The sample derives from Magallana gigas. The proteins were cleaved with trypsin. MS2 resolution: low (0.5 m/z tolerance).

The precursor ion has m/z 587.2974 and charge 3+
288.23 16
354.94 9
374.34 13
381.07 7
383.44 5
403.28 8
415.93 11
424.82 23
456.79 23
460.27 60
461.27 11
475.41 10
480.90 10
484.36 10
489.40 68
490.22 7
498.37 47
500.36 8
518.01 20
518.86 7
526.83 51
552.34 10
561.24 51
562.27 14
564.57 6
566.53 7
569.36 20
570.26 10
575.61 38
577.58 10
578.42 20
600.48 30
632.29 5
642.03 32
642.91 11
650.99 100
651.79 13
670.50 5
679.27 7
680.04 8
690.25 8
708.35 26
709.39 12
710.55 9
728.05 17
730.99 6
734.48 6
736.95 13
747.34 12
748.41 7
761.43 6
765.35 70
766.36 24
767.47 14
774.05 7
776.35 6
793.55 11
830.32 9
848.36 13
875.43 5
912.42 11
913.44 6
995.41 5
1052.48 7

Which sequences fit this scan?
* AHLPVNESFGFTGDLR [almost certain]

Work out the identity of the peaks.
650.99: b12++
765.35: y7
489.40: b9-H2O++
460.27: y4
561.24: y5
526.83: b10++
498.37: b9++
642.03: b12-H2O++
600.48: b11++
708.35: y6
766.36: y7 13C
456.79: y8++
424.82: b8++
728.05: b14-H2O++
288.23: y2
562.27: y5 13C
736.95: b14++
848.36: b8
747.34: y7-H2O
709.39: y6 13C
461.27: y4 13C
793.55: b15++
912.42: y8
500.36: y9++ or b5-H2O
403.28: y3
690.25: y6-H2O
1052.48: b10
679.27: b13++
381.07: b7++
761.43: b7
776.35: y14++
913.44: y8 13C
632.29: b6
995.41: b9

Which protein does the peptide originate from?
Uncharacterized protein (CGI_10017178, K1QFW9), residues 779 to 794 (not unique: other genes encoding it, 3).

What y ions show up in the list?
y2, y3, y4, y5, y6, y7, y8 and y14.

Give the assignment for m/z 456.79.
The signal at m/z 456.79 is annotated y8++: the last 8 residues (FGFTGDLR), charge 2+.

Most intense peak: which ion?
You are looking at b12++ at m/z 650.99, which corresponds to the first 12 residues (AHLPVNESFGFT), charge 2+.